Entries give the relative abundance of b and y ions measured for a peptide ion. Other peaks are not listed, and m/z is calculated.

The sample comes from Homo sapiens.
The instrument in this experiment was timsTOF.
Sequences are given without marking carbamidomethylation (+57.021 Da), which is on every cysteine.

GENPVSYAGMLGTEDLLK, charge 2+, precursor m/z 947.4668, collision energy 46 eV
[301.11,37.0][b3] [718.40,61.6][y6]
[747.33,60.9][b7] [875.39,44.9][b9]
[1019.54,100.0][y9] [1076.57,94.9][y10]
[1310.67,42.7][y12]

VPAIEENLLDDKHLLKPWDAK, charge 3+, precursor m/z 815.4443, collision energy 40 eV
[268.17,29.9][b3] [381.25,34.8][b4]
[554.32,100.0][y9^2] [616.31,43.5][y5]
[618.37,30.4][y10^2] [669.35,52.2][b12^2]
[737.88,28.3][b13^2] [744.40,51.1][y6]
[753.38,20.1][b7] [794.42,60.3][b14^2]
[857.49,14.7][y7] [866.46,21.7][b8]
[968.02,32.6][y16^2] [970.57,41.3][y8]
[1032.54,35.3][y17^2] [1089.08,39.1][y18^2]
[1107.63,40.2][y9] [1114.09,40.8][b19^2]
[1124.60,36.4][y19^2] [1337.69,10.3][b12]

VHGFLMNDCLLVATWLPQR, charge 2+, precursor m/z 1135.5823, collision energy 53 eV
[400.23,89.7][y3] [441.22,100.0][b4]
[554.31,76.9][b5] [685.35,79.5][b6]
[800.44,42.3][y6] [871.48,12.8][y7]
[914.42,75.6][b8] [1074.45,53.9][b9]
[1083.63,29.5][y9] [1196.71,98.7][y10]

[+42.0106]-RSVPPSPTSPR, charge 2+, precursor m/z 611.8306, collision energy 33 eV
[359.20,29.3][y3] [460.25,27.6][y4]
[482.27,48.3][b4] [557.30,100.0][y5]
[579.32,39.6][b5] [666.36,10.3][b6]
[864.46,14.7][b8] [937.51,31.5][y9]
[1048.54,14.7][b10]

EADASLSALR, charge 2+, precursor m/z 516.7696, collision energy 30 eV
[288.20,81.2][y2] [387.15,46.2][b4]
[446.27,65.1][y4] [646.39,100.0][y6]
[717.43,84.9][y7] [745.34,74.5][b8]
[832.45,50.9][y8]

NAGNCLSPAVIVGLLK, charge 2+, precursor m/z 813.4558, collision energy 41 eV
[186.09,9.7][b2] [243.11,2.6][b3]
[260.20,4.1][y2] [357.15,22.7][b4]
[373.28,6.4][y3] [430.30,19.4][y4]
[517.18,19.1][b5] [529.37,32.7][y5]
[630.27,14.2][b6] [642.45,33.7][y6]
[717.30,17.2][b7] [741.52,6.0][y7]
[812.56,8.0][y8] [814.35,3.4][b8]
[885.39,5.6][b9] [909.61,100.0][y9]
[984.46,2.2][b10] [996.65,44.3][y10]
[1097.54,3.1][b11] [1109.73,19.5][y11]
[1196.61,2.7][b12] [1253.63,1.7][b13]
[1269.76,5.0][y12] [1366.71,1.3][b14]
[1383.80,5.4][y13] [1440.82,2.9][y14]

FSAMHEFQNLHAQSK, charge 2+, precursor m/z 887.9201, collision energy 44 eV
[306.14,44.0][b3] [433.24,100.0][y4]
[437.19,95.2][b4] [570.30,82.1][y5]
[683.38,58.3][y6] [703.29,86.9][b6]
[797.43,56.0][y7] [1072.55,92.9][y9]
[1092.46,13.1][b9] [1201.60,61.9][y10]
[1205.54,25.0][b10] [1338.65,52.4][y11]
[1413.64,79.8][b12] [1540.73,35.7][y13]

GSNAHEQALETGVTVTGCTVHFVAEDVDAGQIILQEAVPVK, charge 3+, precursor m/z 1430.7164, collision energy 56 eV
[343.23,100.0][y3] [467.20,53.4][b5]
[770.44,27.2][y7] [795.34,50.5][b8]
[1195.53,57.3][b12] [1198.57,67.0][b23^2]
[1294.60,40.8][b13] [1405.66,52.4][b27^2]
[1647.77,34.0][b32^2]

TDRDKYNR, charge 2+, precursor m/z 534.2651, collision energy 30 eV
[452.23,31.8][y3] [488.21,100.0][b4]
[580.32,52.7][y4] [695.35,31.8][y5]
[779.37,52.0][b6] [893.41,55.8][b7]

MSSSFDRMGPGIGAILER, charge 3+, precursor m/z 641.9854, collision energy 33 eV
[633.78,73.9][b12^2] [692.87,100.0][y13^2]
[766.41,68.9][y14^2] [809.92,42.0][y15^2]
[853.44,46.2][y16^2] [896.95,92.4][y17^2]

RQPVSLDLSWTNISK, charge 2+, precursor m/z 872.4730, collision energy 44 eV
[285.17,78.4][b2] [347.23,73.9][y3]
[461.27,61.4][y4] [481.29,75.0][b4]
[562.32,79.5][y5] [748.40,30.7][y6]
[796.43,48.9][b7] [835.43,100.0][y7]
[909.52,70.5][b8] [948.51,44.3][y8]
[996.55,22.7][b9] [1182.63,27.3][b10]
[1283.67,84.1][b11] [1397.72,22.7][b12]

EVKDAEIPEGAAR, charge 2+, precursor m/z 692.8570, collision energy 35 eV
[357.21,33.0][b3] [374.21,17.7][y4]
[472.24,24.6][b4] [503.26,4.4][y5]
[543.28,57.6][b5] [600.31,100.0][y6]
[672.32,36.0][b6] [713.39,46.8][y7]
[785.40,22.2][b7] [842.44,16.7][y8]
[882.46,27.6][b8] [913.47,52.2][y9]
[1028.50,45.3][y10] [1068.52,19.2][b10]
[1156.60,25.6][y11]

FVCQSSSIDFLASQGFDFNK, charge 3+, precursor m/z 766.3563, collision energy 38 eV
[471.72,85.9][y8^2] [523.25,53.5][y4]
[535.23,46.5][b4] [727.34,49.3][y6]
[796.33,100.0][b7] [855.40,56.3][y7]
[942.43,80.3][y8] [1013.47,85.9][y9]
[1024.44,33.8][b9] [1126.55,87.3][y10]

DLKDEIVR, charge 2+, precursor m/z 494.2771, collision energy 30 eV
[229.12,16.5][b2] [274.19,20.1][y2]
[357.21,7.6][b3] [387.27,26.4][y3]
[472.24,23.2][b4] [516.31,58.0][y4]
[601.28,39.4][b5] [631.34,100.0][y5]
[714.37,7.0][b6] [759.44,53.8][y6]
[813.44,20.1][b7] [872.52,14.1][y7]